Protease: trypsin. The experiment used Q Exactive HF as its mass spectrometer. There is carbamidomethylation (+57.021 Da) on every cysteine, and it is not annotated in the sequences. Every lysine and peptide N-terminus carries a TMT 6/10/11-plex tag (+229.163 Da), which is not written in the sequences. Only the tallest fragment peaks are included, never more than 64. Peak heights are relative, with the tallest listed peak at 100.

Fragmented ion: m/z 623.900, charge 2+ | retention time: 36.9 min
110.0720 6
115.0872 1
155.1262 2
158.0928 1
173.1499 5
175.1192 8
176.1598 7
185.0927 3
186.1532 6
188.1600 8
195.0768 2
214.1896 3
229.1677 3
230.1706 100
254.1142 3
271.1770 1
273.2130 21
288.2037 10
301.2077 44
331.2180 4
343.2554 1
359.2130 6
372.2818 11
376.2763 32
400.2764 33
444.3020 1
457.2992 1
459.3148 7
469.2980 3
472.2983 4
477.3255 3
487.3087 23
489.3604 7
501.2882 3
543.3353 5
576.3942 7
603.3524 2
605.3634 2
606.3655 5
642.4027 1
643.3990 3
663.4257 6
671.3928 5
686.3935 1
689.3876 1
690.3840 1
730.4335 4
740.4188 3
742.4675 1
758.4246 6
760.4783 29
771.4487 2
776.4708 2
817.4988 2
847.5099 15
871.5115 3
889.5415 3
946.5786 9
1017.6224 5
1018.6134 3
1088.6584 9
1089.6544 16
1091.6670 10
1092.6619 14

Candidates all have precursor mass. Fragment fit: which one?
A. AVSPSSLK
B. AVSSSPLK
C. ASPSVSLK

AVSPSSLK, labeled A.

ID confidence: probable
Matched peaks: 185.09 internal SP, 230.17 whole tag, 273.21 a1, 301.21 b1, 372.28 a2, 376.28 y1, 400.28 b2, 459.31 a3, 469.30 b3-H2O, 487.31 b3, 489.36 y2, 576.39 y3, 643.40 a5, 663.43 y4, 671.39 b5, 730.43 a6, 740.42 b6-H2O, 742.47 y5-H2O, 758.42 b6, 760.48 y5, 847.51 y6, 871.51 b7, 946.58 y7